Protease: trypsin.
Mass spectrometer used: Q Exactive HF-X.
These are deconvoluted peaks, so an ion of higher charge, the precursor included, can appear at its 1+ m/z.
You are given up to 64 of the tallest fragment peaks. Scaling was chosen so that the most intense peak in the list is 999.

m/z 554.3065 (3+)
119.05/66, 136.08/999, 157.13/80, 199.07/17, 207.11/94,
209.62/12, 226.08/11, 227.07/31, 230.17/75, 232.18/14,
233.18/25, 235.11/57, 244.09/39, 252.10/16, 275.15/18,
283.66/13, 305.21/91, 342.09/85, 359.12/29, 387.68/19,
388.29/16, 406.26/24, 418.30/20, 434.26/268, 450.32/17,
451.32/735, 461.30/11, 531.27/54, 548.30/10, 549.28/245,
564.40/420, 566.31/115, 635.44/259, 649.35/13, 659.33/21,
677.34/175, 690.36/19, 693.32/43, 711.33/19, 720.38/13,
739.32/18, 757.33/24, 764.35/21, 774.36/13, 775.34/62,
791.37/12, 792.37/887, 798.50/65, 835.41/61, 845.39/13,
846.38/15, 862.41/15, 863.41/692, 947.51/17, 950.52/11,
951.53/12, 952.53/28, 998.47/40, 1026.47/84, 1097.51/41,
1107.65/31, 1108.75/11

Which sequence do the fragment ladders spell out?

The neutral mass of the precursor (m/z 554.3065, 3+) is 1659.898 Da.

Starting from water plus a proton (19.018), the y series reads from the C-terminus:
y1 451.32: +432.30 = K(+304.21)
y2 564.40: +113.08 = L/I
y3 635.44: +71.04 = A
y4 798.50: +163.06 = Y
Difference between MH+ and the last y ion: 862.40 = unidentified residues

b ions read from the N-terminal end; the starting point is a proton (1.007):
b1 434.26: +433.25 = E with the terminal +304.21
b2 549.28: +115.02 = D
b3 677.34: +128.06 = Q
b4 792.37: +115.03 = D
b5 863.41: +71.04 = A
b6 1026.47: +163.06 = Y
b7 1097.51: +71.04 = A
Subtract the last b ion from the whole peptide (MH+, less water): 545.38 = a gap that fits K(+304.21) + L/I (order open)

We match the spectrum to (tmtpro)-EDQDAYAIK(tmtpro), calculated mass 1659.896 Da. The masses do not tell L from I, so that choice is not read from the ladders.

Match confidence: very strong
Peak assignments:
immonium Y 136.08
AY-CO internal 207.11
AY internal 235.11
DQ internal 244.09
whole tag 305.21
DQD internal 359.12
a1 406.26
b1 434.26
y1 451.32
b2-H2O 531.27
parent-H2O^3 548.30
b2 549.28
y2 564.40
y3 635.44
a3 649.35
b3-H2O 659.33
b3 677.34
b4-H2O 774.36
b4-NH3 775.34
b4 792.37
y4 798.50
a5 835.41
b5-H2O 845.39
b5-NH3 846.38
b5 863.41
a6 998.47
b6 1026.47
b7 1097.51